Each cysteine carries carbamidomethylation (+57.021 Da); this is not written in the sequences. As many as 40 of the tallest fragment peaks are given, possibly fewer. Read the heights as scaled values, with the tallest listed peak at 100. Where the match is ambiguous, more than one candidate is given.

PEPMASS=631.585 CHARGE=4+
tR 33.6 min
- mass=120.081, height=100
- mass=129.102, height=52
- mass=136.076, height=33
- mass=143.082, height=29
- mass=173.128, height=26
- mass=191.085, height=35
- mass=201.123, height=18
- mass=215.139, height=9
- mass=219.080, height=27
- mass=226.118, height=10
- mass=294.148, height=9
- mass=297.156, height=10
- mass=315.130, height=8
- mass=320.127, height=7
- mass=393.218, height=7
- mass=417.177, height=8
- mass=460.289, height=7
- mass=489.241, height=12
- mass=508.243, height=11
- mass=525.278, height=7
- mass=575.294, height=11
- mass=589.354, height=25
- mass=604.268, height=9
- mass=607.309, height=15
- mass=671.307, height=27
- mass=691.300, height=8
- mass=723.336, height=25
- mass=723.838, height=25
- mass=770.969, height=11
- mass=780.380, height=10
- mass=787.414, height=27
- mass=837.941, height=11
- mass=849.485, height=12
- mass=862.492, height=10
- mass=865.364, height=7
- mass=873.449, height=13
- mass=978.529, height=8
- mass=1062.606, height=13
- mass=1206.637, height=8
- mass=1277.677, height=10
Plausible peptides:
#1 ANEFLEVGKKQPALDVLYDVM[Oxidation]K - 0.60
Annotation: imm F = 120.081 | y1-H2O = 129.102 | imm Y = 136.076 | y5 = 671.307 | y5-CH4SO = 607.309 | y4 = 508.243 | internal QPA = 297.156 | y2 = 294.148 | b3 = 315.130 | y3 = 393.218

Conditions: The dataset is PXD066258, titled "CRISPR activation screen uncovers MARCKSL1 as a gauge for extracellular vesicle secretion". Origin (species): Homo sapiens. The study asks how cells balance plasma membrane budding and late endosome fusion in extracellular vesicle release, following up a CRISPRa screen that identified MARCKSL1 as a regulator of CD63 surface display. These runs are gel bands from TurboID proximity biotinylation pull-downs used to find MARCKSL1 interaction partners in human cells. Proteins were digested with trypsin. For these spectra the fragmentation method was HCD.